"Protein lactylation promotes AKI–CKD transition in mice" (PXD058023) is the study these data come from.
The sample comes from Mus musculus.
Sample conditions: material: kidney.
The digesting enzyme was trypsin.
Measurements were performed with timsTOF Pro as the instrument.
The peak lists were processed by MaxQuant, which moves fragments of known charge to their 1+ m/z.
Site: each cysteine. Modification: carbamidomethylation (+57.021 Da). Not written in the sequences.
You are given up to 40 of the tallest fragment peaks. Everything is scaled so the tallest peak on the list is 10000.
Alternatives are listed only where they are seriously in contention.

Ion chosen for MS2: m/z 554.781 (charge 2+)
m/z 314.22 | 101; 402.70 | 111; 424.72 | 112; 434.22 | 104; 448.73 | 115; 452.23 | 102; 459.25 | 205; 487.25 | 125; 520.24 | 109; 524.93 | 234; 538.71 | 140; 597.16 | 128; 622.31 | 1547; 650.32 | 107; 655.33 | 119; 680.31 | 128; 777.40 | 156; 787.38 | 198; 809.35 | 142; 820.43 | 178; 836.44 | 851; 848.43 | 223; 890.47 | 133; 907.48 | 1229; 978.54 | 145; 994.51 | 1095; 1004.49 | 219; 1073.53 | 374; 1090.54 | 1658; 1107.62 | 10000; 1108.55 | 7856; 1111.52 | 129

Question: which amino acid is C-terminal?
It is arginine (R).

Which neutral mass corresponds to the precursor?
Evaluating 2 × (m/z − 1.00728) gives 1107.547 Da.

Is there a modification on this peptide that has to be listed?
Yes, it carries hydroxyisobutyrylation on K4.

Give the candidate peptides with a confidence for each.
* NSAK[hydroxyisobutyryl]YHFR [probable]

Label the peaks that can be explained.
prec = 1108.55; y4 = 622.31; y6 = 907.48; y7 = 994.51; y5 = 836.44; y3 = 459.25; b6 = 787.38; b4 = 487.25; b5 = 650.32

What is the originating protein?
Malonyl-CoA-acyl carrier protein transacylase, mitochondrial (Mcat, Q8R3F5), residues 249 to 256.

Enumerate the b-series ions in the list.
b4, b5 and b6.

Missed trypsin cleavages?
No, none.

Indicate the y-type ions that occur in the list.
y3, y4, y5, y6 and y7.